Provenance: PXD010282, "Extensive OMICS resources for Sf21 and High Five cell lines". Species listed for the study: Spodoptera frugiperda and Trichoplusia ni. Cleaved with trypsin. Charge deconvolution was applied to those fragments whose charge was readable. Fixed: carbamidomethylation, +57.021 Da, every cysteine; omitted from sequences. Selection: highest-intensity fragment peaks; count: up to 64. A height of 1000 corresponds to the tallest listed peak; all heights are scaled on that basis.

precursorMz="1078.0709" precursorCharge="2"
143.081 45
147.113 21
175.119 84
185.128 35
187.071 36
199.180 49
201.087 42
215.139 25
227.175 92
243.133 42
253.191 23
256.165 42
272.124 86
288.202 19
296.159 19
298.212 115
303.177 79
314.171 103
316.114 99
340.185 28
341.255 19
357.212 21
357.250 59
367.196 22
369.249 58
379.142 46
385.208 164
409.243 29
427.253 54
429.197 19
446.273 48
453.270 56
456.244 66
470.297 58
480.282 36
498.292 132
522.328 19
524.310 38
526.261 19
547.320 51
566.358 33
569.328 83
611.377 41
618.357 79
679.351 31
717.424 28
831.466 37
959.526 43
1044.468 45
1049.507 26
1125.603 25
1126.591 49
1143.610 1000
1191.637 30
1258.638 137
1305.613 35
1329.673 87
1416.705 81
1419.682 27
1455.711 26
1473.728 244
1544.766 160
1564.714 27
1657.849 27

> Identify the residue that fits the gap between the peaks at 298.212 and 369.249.
The difference is 71.037, which corresponds to alanine (A), residue mass 71.037.

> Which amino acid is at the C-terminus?
Arginine, symbol R.

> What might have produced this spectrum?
{"LLAAELAGSADPSGANVATGTLR": "99%"}

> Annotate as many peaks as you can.
143.08 → internal AA
175.12 → y1
185.13 → internal LA
187.07 → internal AD
199.18 → a2
201.09 → internal AE
215.14 → internal TL
227.18 → b2
243.13 → internal EL
256.17 → internal LAA
272.12 → internal AAE
288.20 → y2
296.16 → internal AEL-H2O
298.21 → b3
314.17 → internal AEL
341.26 → a4
369.25 → b4
385.21 → internal LAAE
446.27 → y4
470.30 → a5
480.28 → b5-H2O
498.29 → b5
526.26 → internal PSGANV
547.32 → y5
611.38 → b6
618.36 → y6
717.42 → y7
831.47 → y8
959.53 → y10
1125.60 → y12-H2O
1126.59 → y12-NH3
1143.61 → y12
1258.64 → y13
1329.67 → y14
1416.71 → y15
1455.71 → y16-H2O
1473.73 → y16
1544.77 → y17
1657.85 → y18